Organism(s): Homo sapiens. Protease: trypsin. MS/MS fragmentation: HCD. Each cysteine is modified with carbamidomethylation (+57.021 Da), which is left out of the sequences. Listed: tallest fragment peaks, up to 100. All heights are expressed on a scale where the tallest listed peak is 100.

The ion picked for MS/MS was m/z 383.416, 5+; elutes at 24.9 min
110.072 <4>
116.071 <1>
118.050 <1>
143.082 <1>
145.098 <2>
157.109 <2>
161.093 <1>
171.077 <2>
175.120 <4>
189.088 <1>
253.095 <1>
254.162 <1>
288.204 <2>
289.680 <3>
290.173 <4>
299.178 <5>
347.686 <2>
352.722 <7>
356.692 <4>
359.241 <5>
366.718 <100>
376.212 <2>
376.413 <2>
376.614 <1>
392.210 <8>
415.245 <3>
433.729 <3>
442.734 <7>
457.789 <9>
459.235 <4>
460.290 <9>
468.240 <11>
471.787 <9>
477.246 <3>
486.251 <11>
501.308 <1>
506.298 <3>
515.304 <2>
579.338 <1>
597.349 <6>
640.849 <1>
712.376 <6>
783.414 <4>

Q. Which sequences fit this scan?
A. RPPARPGPLSTAN[Deamidated]HTALR
Confidence: 0.99
Also possible: -

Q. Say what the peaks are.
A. Imm-H (110.072) | y1-18 (157.109) | int. ST-28 (161.093) | int. ST-18 (171.077) | y1 (175.120) | int. ST (189.088) | int. N[Deamidated]H (253.095) | b2 (254.162) | y2 (288.204) | b5^2 (289.680) | y5-18^2 (290.173) | y5^2 (299.178) | y6-18^2 (347.686) | y6^2 (356.692) | y3 (359.241) | b7^2 (366.718) | y7^2 (392.210) | b8^2 (415.245) | y8-18^2 (433.729) | y8^2 (442.734) | y4 (460.290) | b9^2 (471.787) | y9-18^2 (477.246) | y9^2 (486.251) | b10-18^2 (506.298) | b10^2 (515.304) | y5-18 (579.338) | y5 (597.349) | y6 (712.376) | y7 (783.414)

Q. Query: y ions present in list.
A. y1, y2, y3, y4, y5, y6, y7, y8 and y9.

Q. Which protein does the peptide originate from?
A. Beta-1,4-galactosyltransferase 3 (B4GALT3, O60512), residues 373 to 390.

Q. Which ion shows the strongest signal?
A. The m/z 366.718 peak is b7^2, meaning the first 7 residues (RPPARPG), charge 2+.

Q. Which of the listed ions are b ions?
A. b2, b5, b7, b8, b9 and b10.